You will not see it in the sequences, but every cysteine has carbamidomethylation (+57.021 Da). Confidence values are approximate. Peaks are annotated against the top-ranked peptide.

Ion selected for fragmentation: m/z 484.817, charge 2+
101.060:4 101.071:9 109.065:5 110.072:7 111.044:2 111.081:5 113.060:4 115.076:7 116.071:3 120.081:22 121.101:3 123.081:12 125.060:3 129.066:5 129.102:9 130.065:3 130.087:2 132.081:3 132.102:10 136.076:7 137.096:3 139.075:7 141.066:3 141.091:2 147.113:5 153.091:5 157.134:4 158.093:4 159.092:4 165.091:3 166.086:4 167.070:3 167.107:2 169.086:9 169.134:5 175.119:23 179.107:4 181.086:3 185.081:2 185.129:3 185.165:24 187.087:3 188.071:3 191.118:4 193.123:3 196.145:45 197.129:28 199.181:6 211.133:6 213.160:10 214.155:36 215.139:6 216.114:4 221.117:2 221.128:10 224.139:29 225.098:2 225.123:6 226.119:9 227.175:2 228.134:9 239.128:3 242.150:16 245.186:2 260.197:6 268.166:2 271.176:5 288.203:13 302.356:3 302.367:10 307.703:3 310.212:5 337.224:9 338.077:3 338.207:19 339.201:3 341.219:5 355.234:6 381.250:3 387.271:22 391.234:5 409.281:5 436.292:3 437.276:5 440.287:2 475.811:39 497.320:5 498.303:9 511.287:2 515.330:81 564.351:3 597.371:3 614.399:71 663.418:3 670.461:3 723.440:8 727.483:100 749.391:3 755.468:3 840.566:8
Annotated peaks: 175.119 = y1, 288.203 = y2, 387.271 = y3, 515.330 = y4, 614.399 = y5, 307.703 = y5^2, 727.483 = y6, 840.566 = y7, 242.150 = b2, 355.234 = b3, 158.093 = y1-17, 271.176 = y2-17, 497.320 = y4-18, 498.303 = y4-17, 597.371 = y5-17, 224.139 = b2-18, 225.123 = b2-17, 337.224 = b3-18, 338.207 = b3-17, 436.292 = b4-18, 437.276 = b4-17, 564.351 = b5-18, 663.418 = b6-18, 101.071 = a1, 214.155 = a2, 475.811 = precursor-18^2, 185.165 = internal LV-28, 199.181 = internal LL-28, 213.160 = internal LV, 227.175 = internal LL, 228.134 = internal VQ, 341.219 = internal LVQ, 440.287 = internal LVQV
Candidate sequences:
1. QLLVQVLR | 99%
Calculated mass: 967.6179 Da
Share of listed intensity explained: 61%
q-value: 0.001
Stretches of unproven order: none

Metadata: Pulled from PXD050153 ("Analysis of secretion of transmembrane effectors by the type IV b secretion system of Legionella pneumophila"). The origin of the sample is Legionella pneumophila. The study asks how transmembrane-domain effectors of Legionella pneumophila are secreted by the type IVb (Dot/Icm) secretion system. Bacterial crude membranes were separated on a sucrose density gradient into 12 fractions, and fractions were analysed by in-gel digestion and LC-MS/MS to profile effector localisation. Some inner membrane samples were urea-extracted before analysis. Peptides were generated by digestion with trypsin. Setup: Q Exactive, HCD.